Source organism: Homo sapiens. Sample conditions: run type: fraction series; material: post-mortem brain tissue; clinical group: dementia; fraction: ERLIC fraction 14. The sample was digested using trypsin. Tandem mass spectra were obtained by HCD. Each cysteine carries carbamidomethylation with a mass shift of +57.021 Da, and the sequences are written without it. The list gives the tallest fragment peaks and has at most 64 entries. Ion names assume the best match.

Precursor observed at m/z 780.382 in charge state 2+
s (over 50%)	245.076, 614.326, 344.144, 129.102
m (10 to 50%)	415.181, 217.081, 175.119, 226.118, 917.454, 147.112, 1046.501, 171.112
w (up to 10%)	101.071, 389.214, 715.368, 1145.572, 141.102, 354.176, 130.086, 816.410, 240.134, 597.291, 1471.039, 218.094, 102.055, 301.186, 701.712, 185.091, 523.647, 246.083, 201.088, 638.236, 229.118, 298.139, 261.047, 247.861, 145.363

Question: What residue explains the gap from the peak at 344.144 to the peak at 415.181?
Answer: The gap comes to 71.037. The residue that fits is alanine (A), residue mass 71.037.

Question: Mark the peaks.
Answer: imm Q at 101.071, imm E at 102.055, y1-18 at 129.102, y1-17 at 130.086, y1 at 147.112, VA internal at 171.112, a2 at 217.081, PQ internal at 226.118, EV internal at 229.118, b2 at 245.076, b3 at 344.144, PQQ internal at 354.176, y3 at 389.214, b4 at 415.181, y5-17 at 597.291, y5 at 614.326, y6 at 715.368, y7 at 816.410, y8 at 917.454, y9 at 1046.501, y10 at 1145.572

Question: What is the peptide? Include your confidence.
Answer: DEVAVETTTPQQNK (very high)